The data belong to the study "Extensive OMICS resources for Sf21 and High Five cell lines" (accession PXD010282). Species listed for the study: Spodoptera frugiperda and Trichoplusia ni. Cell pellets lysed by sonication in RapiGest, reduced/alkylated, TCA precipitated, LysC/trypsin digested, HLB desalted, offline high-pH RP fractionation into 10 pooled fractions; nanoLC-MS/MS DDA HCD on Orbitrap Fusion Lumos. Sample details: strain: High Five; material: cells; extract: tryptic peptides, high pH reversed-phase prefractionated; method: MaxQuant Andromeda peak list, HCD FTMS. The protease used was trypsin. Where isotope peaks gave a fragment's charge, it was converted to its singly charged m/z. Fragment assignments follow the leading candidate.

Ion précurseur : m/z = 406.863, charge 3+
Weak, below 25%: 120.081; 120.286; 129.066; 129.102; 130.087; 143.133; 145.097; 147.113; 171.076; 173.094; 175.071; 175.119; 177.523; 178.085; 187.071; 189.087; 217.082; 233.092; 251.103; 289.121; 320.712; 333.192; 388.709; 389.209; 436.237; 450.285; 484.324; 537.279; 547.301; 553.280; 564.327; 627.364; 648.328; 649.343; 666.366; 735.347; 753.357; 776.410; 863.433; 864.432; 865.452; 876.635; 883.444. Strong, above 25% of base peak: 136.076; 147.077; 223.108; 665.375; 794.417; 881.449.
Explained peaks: y1 +K at 147.113; y3 +FR at 450.285; y4 +N at 564.327; y5 +T at 665.375; y5 2+ at 333.192; y6 +E at 794.417; y7 +S at 881.449; b2 +SS at 175.071; y1-H2O at 129.102; y1-NH3 at 130.087; y4-NH3 at 547.301; y6-H2O at 776.410; y6-H2O 2+ at 388.709; y7-H2O at 863.433; y7-NH3 at 864.432; a2 at 147.077; int(SE-CO) at 189.087; int(SE) at 217.082; int(SY-CO) at 223.108; int(SY-H2O) at 233.092; int(SY) at 251.103; imm(F) at 120.081; imm(Y) at 136.076
ID: SSYSETNFRK
Chance of being right: 99%
Modified residues: none | Theoretical neutral mass: 1217.5677 Da | Intensity explained: 80% | Cleavages seen: 7 of 9 | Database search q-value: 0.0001 | Precursor neutral mass: 1217.567 Da | Order not shown by the fragments: F8-R9